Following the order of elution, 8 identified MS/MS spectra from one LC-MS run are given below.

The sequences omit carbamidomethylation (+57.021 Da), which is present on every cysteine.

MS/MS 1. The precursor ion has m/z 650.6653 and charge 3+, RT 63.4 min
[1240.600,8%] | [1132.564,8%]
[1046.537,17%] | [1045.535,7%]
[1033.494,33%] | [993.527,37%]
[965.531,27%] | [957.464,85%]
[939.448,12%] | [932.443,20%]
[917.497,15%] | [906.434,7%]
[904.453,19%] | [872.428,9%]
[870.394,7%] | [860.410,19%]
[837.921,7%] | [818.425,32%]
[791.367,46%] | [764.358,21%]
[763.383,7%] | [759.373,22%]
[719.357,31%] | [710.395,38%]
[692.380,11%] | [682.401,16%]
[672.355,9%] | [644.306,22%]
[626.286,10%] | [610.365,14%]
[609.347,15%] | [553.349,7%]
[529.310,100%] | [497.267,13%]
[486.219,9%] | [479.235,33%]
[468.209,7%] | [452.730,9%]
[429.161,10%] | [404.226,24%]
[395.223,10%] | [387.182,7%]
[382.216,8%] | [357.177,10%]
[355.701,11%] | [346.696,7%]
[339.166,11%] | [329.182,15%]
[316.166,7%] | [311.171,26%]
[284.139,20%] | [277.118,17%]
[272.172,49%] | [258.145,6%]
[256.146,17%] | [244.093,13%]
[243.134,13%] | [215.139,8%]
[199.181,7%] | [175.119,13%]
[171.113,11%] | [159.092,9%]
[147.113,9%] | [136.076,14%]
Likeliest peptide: GRPGIQTPWPTDDPGLSR
Estimated probability: 0.90
Peak assignments: y1 at 175.119; y5 at 529.310; y8 at 860.410; y9 at 957.464; y9++ at 479.235; y11 at 1240.600; b6 at 609.347; b7 at 710.395; b7++ at 355.701; b8++ at 404.226; b9 at 993.527; b9++ at 497.267; y9-H2O at 939.448; b7-H2O at 692.380; b7-H2O++ at 346.696; b8-H2O++ at 395.223; a7 at 682.401; a9 at 965.531; internal-GI at 171.113; internal-PW-CO at 256.146; internal-GLS at 258.145; internal-PW at 284.139; internal-PTDD at 429.161; imm(W) at 159.092

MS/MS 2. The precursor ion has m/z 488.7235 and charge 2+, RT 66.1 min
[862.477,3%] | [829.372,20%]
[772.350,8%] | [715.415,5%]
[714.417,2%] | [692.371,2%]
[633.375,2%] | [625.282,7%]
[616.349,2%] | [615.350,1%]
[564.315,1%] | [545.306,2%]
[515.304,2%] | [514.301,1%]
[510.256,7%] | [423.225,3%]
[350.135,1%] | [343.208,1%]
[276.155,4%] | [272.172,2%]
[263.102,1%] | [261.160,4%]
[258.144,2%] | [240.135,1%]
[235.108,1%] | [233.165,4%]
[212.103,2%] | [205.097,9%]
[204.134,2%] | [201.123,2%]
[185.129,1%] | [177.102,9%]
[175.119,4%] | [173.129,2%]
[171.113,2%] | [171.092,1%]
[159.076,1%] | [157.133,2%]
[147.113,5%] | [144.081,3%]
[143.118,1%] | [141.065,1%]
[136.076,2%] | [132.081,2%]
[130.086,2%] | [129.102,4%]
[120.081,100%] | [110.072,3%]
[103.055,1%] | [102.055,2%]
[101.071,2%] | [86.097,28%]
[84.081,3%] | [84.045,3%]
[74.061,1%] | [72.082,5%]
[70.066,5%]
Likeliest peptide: FGFDSFEK
Estimated probability: 0.99
Peak assignments: y1 at 147.113; y2 at 276.155; y3 at 423.225; y4 at 510.256; y5 at 625.282; y6 at 772.350; y7 at 829.372; b2 at 205.097; y1-H2O at 129.102; y1-NH3 at 130.086; y2-H2O at 258.144; a2 at 177.102; internal-SF at 235.108; internal-FD at 263.102; internal-FDS at 350.135; imm(E-H2O) at 84.045; imm(K-NH3) at 84.081; imm(E) at 102.055; imm(F) at 120.081

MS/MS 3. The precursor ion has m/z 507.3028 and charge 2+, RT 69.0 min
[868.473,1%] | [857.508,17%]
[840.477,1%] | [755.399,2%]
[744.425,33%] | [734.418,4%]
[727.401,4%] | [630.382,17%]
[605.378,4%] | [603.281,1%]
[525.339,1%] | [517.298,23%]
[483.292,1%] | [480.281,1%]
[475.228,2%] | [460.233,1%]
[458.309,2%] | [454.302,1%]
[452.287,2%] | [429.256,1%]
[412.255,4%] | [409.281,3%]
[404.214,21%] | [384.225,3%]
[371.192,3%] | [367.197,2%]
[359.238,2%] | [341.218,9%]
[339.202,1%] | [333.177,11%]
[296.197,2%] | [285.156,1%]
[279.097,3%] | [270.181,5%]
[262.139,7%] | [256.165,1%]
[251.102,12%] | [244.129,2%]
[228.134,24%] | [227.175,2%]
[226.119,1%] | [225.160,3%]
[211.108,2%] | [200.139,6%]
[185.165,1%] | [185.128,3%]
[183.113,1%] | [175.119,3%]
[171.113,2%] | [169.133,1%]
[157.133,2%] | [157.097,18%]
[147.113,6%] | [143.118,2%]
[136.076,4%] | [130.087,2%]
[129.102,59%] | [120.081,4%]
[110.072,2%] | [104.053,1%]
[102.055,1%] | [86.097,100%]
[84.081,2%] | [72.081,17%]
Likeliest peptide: GVINILAADK
Estimated probability: 0.99
Peak assignments: y1 at 147.113; y2 at 262.139; y3 at 333.177; y4 at 404.214; y5 at 517.298; y6 at 630.382; y7 at 744.425; y8 at 857.508; y8++ at 429.256; b2 at 157.097; b3 at 270.181; b4 at 384.225; y1-NH3 at 130.087; y2-H2O at 244.129; y7-NH3 at 727.401; y8-NH3 at 840.477; b4-NH3 at 367.197; b5-NH3 at 480.281; a2 at 129.102; internal-LA-CO at 157.133; internal-LA at 185.128; internal-IN-CO at 200.139; internal-IL at 227.175; internal-IN at 228.134; internal-LAA at 256.165; internal-INI at 341.218; internal-LAAD at 371.192; internal-NILA at 412.255; internal-INIL at 454.302; imm(V) at 72.081; imm(K-NH3) at 84.081; imm(L/I) at 86.097

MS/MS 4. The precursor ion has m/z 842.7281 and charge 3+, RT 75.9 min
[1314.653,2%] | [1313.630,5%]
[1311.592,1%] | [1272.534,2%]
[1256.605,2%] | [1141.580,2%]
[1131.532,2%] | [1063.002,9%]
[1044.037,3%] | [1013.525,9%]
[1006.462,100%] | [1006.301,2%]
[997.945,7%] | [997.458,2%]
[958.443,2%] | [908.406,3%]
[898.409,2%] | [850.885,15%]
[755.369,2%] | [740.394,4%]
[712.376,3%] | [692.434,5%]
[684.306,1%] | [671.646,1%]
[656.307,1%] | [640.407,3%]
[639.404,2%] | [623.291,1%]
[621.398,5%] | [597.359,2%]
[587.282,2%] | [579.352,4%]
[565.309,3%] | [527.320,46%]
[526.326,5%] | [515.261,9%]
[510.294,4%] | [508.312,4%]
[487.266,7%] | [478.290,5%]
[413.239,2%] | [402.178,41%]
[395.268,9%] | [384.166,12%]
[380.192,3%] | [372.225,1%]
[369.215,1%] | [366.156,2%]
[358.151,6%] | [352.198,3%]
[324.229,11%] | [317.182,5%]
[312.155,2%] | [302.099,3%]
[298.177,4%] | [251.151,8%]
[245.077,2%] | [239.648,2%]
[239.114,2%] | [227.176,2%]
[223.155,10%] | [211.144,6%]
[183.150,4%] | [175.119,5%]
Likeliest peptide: YTHIPVDFQNPTEEDFDRFR
Estimated probability: 0.90
Peak assignments: y1 at 175.119; y3 at 478.290; y3++ at 239.648; y10 at 1311.592; y10++ at 656.307; y13++ at 850.885; y14++ at 908.406; y16++ at 1006.462; y17++ at 1063.002; y18++ at 1131.532; b3 at 402.178; b4 at 515.261; y16-H2O++ at 997.458; y16-NH3++ at 997.945; b3-H2O at 384.166; a4 at 487.266; internal-IP-CO at 183.150; internal-IP at 211.144; internal-HI-CO at 223.155; internal-TH at 239.114; internal-HI at 251.151; internal-PVD at 312.155; internal-THI at 352.198; internal-PVDFQ at 587.282
Further peaks fit a co-eluting peptide: DEGAGDQGIMFGYAVR (2+, m/z 843.38): b2 at 245.077; b3 at 302.099; y5 at 565.309; y6 at 712.376; y9 at 1013.525; y10 at 1141.580; y11 at 1256.605; y12 at 1313.630

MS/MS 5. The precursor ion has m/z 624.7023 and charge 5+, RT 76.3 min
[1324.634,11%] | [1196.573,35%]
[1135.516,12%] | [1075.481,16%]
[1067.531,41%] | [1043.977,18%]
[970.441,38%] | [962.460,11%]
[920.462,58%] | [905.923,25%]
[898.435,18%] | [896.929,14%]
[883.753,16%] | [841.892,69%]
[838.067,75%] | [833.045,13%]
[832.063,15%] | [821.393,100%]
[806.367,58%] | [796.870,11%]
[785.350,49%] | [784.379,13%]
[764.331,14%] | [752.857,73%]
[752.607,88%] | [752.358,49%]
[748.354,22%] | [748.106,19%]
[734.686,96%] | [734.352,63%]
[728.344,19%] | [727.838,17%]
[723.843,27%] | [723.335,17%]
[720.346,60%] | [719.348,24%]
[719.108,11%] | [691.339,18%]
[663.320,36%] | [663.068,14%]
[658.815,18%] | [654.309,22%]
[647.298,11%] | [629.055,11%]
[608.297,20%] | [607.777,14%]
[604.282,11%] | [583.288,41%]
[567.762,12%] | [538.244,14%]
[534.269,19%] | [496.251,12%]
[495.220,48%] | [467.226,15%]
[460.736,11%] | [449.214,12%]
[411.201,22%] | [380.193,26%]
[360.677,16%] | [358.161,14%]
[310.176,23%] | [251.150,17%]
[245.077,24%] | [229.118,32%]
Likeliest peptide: LDEIHPVDHRDPEEIQEFVTHSWYK
Estimated probability: 0.99
Peak assignments: y2 at 310.176; y3 at 496.251; y4 at 583.288; y5 at 720.346; y5++ at 360.677; y6 at 821.393; y6++ at 411.201; y7 at 920.462; y7++ at 460.736; y8 at 1067.531; y8++ at 534.269; y9 at 1196.573; y10 at 1324.634; y14++ at 896.929; y17+++ at 734.352; y20+++ at 838.067; y21+++ at 883.753; b2 at 229.118; b3 at 358.161; b14++ at 841.892; b15++ at 898.435; b16++ at 962.460; y10-NH3++ at 654.309; internal-DE at 245.077; internal-IH at 251.150; internal-EIH at 380.193; internal-HPVD at 449.214; internal-DEIH at 495.220; y17+++ M+1 at 734.686

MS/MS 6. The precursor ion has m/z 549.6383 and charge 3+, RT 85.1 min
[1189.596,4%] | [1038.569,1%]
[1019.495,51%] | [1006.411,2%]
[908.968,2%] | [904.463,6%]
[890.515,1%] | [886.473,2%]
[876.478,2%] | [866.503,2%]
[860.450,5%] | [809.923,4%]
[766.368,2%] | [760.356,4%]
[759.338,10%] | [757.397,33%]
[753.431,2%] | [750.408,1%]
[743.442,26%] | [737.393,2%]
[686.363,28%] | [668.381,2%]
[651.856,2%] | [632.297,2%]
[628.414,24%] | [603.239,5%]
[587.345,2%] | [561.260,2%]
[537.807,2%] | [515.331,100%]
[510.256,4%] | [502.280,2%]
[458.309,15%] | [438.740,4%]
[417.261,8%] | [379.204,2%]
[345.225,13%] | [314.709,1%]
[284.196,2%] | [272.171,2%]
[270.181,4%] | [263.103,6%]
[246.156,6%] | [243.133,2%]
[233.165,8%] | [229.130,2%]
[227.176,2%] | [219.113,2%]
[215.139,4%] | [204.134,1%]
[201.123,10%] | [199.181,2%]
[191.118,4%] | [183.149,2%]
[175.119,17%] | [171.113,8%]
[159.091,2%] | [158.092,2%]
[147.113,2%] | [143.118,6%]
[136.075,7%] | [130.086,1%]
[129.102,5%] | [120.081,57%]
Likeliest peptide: FIRPGDAFDIGLVAR
Estimated probability: 0.99
Peak assignments: y1 at 175.119; y2 at 246.156; y3 at 345.225; y4 at 458.309; y5 at 515.331; y6 at 628.414; y6++ at 314.709; y7 at 743.442; y8 at 890.515; b3 at 417.261; b6 at 686.363; b7 at 757.397; b7++ at 379.204; b8 at 904.463; b9 at 1019.495; b9++ at 510.256; b11 at 1189.596; y1-NH3 at 158.092; y2-NH3 at 229.130; a2 at 233.165; a8 at 876.478; internal-IG-CO at 143.118; internal-IG at 171.113; internal-AF-CO at 191.118; internal-AF at 219.113; internal-FD at 263.103; internal-GLV at 270.181; internal-IGL at 284.196; internal-PGDAFD at 603.239; imm(F) at 120.081

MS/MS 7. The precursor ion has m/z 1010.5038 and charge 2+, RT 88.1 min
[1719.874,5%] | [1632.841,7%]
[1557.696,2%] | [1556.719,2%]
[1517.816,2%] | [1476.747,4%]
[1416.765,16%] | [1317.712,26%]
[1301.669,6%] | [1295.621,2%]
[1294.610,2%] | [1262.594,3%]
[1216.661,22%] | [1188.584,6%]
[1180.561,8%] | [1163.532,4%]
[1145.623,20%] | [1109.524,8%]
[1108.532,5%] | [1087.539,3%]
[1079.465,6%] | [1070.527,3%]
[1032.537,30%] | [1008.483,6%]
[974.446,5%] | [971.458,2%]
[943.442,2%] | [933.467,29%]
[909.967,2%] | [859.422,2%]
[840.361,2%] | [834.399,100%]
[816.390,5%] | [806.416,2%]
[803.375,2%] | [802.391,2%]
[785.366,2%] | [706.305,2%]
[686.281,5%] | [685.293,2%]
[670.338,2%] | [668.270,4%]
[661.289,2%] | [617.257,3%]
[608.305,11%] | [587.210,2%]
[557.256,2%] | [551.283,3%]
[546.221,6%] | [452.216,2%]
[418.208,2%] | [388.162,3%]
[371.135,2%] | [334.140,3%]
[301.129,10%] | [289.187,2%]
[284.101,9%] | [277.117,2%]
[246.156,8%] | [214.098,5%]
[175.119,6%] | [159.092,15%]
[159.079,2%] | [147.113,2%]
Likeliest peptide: WNSDTVTAIVVPEGFDAAK
Estimated probability: 0.99
Peak assignments: y1 at 147.113; y3 at 289.187; y5 at 551.283; y6 at 608.305; y8 at 834.399; y9 at 933.467; y10 at 1032.537; y11 at 1145.623; y12 at 1216.661; y13 at 1317.712; y14 at 1416.765; y15 at 1517.816; y16 at 1632.841; y17 at 1719.874; b2 at 301.129; b3 at 388.162; b10 at 1087.539; y8-H2O at 816.390; b2-NH3 at 284.101; b3-NH3 at 371.135; b5-NH3 at 587.210; b6-H2O at 685.293; b6-NH3 at 686.281; b9-NH3 at 971.458; b10-NH3 at 1070.527; internal-EGF at 334.140; internal-PEGFD at 546.221; internal-PEGFDA at 617.257; imm(W) at 159.092

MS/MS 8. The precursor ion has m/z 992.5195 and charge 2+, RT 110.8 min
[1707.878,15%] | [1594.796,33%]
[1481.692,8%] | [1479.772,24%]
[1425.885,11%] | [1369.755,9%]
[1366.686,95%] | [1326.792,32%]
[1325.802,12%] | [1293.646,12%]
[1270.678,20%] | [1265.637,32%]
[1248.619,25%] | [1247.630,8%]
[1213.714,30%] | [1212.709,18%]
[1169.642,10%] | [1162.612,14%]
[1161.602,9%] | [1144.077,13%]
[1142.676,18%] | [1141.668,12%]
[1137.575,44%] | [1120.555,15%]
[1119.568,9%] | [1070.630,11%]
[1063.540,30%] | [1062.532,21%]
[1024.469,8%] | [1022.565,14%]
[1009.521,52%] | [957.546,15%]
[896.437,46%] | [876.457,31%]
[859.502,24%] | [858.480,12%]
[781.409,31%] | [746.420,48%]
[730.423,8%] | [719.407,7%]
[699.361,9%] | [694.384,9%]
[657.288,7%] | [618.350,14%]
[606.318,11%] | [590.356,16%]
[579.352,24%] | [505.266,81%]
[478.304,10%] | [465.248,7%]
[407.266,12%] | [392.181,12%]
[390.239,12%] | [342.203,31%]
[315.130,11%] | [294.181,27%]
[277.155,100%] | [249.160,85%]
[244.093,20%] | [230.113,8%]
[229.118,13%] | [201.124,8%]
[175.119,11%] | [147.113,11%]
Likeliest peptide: YLLDITQQLDSDTALFK
Estimated probability: 0.99
Peak assignments: y1 at 147.113; y2 at 294.181; y3 at 407.266; y4 at 478.304; y5 at 579.352; y6 at 694.384; y7 at 781.409; y8 at 896.437; y9 at 1009.521; y10 at 1137.575; y11 at 1265.637; y12 at 1366.686; y13 at 1479.772; y14 at 1594.796; y15 at 1707.878; b2 at 277.155; b3 at 390.239; b4 at 505.266; b5 at 618.350; y10-H2O at 1119.568; y10-NH3 at 1120.555; y11-H2O at 1247.630; y11-NH3 at 1248.619; a2 at 249.160; a5 at 590.356; internal-LD-CO at 201.124; internal-LD at 229.118; internal-TQ at 230.113; internal-LLD at 342.203

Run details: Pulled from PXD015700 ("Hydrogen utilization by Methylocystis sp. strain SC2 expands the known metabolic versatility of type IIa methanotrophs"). Sample: Methylocystis hydrogenophila. Sample conditions: strain: SC2; material: cells. Cleaved with trypsin. Acquisition instrument: Q Exactive.